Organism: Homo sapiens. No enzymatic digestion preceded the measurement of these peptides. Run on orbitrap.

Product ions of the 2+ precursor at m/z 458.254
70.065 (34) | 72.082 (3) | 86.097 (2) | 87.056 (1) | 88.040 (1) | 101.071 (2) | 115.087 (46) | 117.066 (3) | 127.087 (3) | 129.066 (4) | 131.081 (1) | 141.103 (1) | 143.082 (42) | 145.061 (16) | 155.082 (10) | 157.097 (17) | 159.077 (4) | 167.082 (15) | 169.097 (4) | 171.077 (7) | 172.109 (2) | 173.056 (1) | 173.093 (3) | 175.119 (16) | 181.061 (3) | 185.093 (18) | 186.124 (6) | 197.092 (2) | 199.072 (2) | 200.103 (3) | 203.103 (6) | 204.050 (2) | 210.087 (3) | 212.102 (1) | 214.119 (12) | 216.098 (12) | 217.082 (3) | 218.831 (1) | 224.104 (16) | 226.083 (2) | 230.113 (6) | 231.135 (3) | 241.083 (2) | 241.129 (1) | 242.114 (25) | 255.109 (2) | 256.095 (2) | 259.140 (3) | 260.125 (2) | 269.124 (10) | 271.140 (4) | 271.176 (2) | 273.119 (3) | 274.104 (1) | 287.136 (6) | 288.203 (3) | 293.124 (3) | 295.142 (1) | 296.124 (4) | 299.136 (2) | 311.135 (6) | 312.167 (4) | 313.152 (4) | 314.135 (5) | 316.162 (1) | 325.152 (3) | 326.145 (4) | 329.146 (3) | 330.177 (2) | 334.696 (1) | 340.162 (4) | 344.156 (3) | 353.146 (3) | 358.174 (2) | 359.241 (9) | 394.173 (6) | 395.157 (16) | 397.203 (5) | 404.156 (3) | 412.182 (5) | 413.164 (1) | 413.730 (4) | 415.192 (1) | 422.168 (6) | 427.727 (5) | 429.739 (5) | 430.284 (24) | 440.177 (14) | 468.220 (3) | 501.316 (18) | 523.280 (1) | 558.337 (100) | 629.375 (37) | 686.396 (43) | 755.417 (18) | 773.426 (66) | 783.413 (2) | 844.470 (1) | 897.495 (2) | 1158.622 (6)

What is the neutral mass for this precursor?
M = (m/z − 1.00728) × 2 = 914.493 Da.

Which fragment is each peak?
y1 +R 175.119, y2 +L 288.203, y3 +A 359.241, y5 +AA 501.316, y6 +G 558.337, y7 +A 629.375, y8 +G 686.396, y9 +S 773.426, y10 +A 844.470, b2 +AA 143.082, b3 +S 230.113, b4 +G 287.136, b5 +A 358.174, b6 +G 415.192, y2-NH3 271.176, y9-H2O 755.417, y10-H2O(2+) 413.730, b3-H2O 212.102, b4-H2O 269.124, b5-H2O 340.162, b7-H2O 468.220, a2 115.087, a4 259.140, a5 330.177, internal-GA-CO 101.071, internal-SG-CO 117.066, internal-GA 129.066, internal-AS-CO 131.081, internal-SG 145.061, internal-AS 159.077, internal-AGA 200.103, internal-AAA 214.119, internal-ASG 216.098, internal-AGAA 271.140, internal-SGAG 273.119, L/I immonium 86.097

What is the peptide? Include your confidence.
AASGAGAAALR
P(correct): 99%

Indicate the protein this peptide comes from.
Zinc finger protein 697 (ZNF697, Q5TEC3), residues 341 to 351.

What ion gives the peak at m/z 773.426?
Ion y9 is the peak at m/z 773.426: the last 9 residues (SGAGAAALR), charge 1+.